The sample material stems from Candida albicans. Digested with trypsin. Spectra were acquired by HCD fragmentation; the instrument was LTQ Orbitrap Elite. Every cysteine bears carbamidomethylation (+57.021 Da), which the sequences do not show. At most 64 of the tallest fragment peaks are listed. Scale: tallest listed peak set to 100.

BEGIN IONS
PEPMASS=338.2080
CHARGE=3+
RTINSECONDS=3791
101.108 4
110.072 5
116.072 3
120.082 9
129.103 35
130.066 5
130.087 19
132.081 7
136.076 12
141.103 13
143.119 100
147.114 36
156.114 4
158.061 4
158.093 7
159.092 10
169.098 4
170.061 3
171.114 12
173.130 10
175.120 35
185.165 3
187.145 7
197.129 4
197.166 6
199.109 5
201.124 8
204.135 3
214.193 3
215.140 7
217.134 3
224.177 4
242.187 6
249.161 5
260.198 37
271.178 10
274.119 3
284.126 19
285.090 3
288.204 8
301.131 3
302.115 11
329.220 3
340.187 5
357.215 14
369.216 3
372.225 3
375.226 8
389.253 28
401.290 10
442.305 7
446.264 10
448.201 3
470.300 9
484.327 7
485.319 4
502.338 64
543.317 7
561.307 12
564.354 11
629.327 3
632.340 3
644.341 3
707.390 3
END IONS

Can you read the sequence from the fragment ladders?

The precursor is at m/z 338.2080, its charge is 3+, and its neutral mass is 1011.602 Da.

The y series is read from the C-terminus and starts from water plus a proton (19.018):
y1 147.114: +128.096 = K
y2 260.198: +113.084 = L/I
y3 375.226: +115.028 = D
y4 446.264: +71.038 = A
y5 543.317: +97.053 = P
Taking the last y ion from MH+ leaves 469.29 = residues left unassigned

b series read N-terminus first; origin at a proton (1.007):
b2 242.187: +241.180 = a mass that would fit K + L/I
b3 357.215: +115.028 = D
b4 470.300: +113.085 = L/I

Combined: <241.180>DLPADLK. These steps give only the mass of each gap. Each L may be isoleucine.

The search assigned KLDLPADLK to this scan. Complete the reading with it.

- KL: calculated 241.179, observed 241.180
Calculated mass 1011.596 Da; observed 1011.602 Da.

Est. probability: 0.99
Interpreted peaks: 260.198 y2+ | 147.114 y1+ | 129.103 y1-H2O+ | 130.087 y1-NH3+ | 284.126 internal-PAD | 357.215 b3+ | 446.264 y4+ | 470.300 b4+ | 375.226 y3+ | 543.317 y5+ | 442.305 a4+ | 242.187 b2+ | 340.187 b3-NH3+ | 101.108 a1+ | 224.177 b2-H2O+ | 214.193 a2+ | 329.220 a3+